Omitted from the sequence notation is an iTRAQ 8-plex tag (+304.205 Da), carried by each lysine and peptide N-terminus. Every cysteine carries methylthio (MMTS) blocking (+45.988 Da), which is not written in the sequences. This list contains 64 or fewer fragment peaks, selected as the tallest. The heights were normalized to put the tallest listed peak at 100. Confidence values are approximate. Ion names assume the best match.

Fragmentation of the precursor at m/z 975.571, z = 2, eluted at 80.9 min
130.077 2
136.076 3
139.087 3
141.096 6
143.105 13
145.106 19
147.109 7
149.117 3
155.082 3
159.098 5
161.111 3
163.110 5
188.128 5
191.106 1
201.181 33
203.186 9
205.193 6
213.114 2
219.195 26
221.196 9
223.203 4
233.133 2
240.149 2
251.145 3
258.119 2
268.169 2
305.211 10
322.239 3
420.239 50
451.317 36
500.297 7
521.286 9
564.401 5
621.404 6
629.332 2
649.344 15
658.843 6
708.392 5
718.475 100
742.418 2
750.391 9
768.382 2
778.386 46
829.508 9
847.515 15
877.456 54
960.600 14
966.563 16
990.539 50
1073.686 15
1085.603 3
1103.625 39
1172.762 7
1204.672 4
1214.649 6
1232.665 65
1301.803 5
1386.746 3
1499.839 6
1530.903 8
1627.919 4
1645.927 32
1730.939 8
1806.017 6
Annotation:
451.317,y1
564.401,y2
718.475,y4
847.515,y5
960.600,y6
1073.686,y7
1172.762,y8
1301.803,y9
1530.903,y11
420.239,b1
521.286,b2
649.344,b3
778.386,b4
877.456,b5
990.539,b6
1103.625,b7
1232.665,b8
1386.746,b10
829.508,y5-H2O
1085.603,b7-H2O
1214.649,b8-H2O
750.391,a4
1204.672,a8
966.563,prec-H2O++
155.082,internal PG
305.211,intact tag
Potential peptides:
1. DTQEVLLEPGLK: near certain
Mods: only the fixed ones | Theoretical neutral mass: 1949.1295 Da | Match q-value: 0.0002 | Residues the ladder does not order: P9-G10

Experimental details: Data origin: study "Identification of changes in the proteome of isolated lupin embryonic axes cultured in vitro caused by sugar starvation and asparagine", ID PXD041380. Species listed for the study: Lupinus albus and Lupinus mutabilis. Sample conditions: material: embryonic axes; time: 96 h in vitro culture; medium: Heller medium. Enzyme used for proteolysis: trypsin. These spectra were measured on Q Exactive.